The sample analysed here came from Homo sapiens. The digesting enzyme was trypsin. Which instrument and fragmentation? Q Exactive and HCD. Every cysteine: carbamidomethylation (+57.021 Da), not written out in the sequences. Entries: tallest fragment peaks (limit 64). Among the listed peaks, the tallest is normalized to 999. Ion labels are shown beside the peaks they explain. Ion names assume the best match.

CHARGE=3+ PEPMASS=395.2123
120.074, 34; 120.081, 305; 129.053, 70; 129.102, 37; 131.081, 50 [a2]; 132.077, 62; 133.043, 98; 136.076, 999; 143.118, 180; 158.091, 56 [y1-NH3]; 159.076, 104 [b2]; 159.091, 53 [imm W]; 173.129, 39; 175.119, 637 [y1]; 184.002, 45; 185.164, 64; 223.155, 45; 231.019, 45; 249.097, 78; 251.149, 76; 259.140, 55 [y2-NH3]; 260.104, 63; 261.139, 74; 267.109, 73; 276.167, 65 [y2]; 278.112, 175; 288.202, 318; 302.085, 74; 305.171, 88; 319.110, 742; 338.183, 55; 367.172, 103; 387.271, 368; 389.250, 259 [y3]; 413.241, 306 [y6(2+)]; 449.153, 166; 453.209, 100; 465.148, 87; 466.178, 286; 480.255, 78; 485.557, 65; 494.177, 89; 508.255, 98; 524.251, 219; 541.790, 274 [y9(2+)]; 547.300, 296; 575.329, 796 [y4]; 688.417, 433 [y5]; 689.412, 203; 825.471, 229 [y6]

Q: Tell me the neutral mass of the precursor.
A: The m/z less the proton mass (1.00728), all multiplied by 3, is 1182.615 Da.

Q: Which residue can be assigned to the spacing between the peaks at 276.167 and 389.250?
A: Taking the difference yields 113.083, in agreement with leucine or isoleucine (L/I), residue mass 113.084.

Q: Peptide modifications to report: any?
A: No, none to report.

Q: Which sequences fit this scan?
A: TGAEHLWLTR, secure, 99%

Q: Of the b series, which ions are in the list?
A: b2.